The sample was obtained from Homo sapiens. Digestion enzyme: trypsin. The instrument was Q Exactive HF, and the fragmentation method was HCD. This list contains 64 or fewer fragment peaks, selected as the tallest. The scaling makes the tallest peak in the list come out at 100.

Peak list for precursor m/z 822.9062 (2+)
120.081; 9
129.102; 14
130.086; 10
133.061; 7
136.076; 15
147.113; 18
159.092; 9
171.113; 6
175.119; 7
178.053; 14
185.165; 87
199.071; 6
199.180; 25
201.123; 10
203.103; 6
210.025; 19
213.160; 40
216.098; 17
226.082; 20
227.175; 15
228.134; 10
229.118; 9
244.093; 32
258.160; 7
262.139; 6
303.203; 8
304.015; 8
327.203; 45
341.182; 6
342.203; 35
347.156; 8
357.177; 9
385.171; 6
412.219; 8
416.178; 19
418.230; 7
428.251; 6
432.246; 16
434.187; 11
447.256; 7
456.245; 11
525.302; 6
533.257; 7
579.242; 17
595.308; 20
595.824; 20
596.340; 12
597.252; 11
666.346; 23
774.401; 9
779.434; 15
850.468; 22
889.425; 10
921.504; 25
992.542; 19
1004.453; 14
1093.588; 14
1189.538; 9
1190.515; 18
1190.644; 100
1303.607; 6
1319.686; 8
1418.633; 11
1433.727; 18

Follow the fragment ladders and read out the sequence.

At charge 2+, a precursor m/z of 822.9062 gives a neutral mass of 1643.798 Da.

y-ion ladder, read starting at the C-terminus, from H2O plus a proton (19.018):
y1 147.113: +128.095 = K
y(n) 303.203: +156.090 = a gap consistent with R, or G + V
y(n) 418.230: +115.027 = D
y(n) 533.257: +115.027 = D
y(n) 774.401: +241.144 = a gap consistent with L/I + Q
y(n) 889.425: +115.024 = D
y(n) 1004.453: +115.028 = tentatively D
y(n) 1190.515: +186.062 = a gap consistent with W, or A + D, or E + G
y(n) 1303.607: +113.092 = L/I
y(n) 1418.633: +115.026 = D
End of the y ladder to MH+: 226.17 = tentatively L/I + L/I

b series (read from the N-terminus; start 1.007, a proton):
b2 227.175: +226.168 = tentatively L/I + L/I
b3 342.203: +115.028 = D

That gives (226.168 Da)DL(186.062 Da)(115.028 Da)D(241.144 Da)DD(156.090 Da)K; these steps do not settle the rest. I and L are not distinguished.

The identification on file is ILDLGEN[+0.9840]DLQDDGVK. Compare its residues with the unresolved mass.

- IL: calculated 226.168, observed 226.168
- GE: calculated 186.064, observed 186.062
- N[+0.9840]: calculated 115.027, observed 115.028
- LQ: calculated 241.143, observed 241.144
- GV: calculated 156.090, observed 156.090
Whole peptide: calculated 1643.789 Da, measured 1643.798.

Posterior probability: 0.99
Peak annotations:
| m/z | ion |
|---|---|
| 129.102 | y1-H2O |
| 130.086 | y1-NH3 |
| 147.113 | y1 |
| 199.180 | a2 |
| 227.175 | b2 |
| 303.203 | y3 |
| 342.203 | b3 |
| 418.230 | y4 |
| 533.257 | y5 |
| 774.401 | y7 |
| 889.425 | y8 |
| 1004.453 | y9 |
| 1190.515 | y11 |
| 1303.607 | y12 |
| 1418.633 | y13 |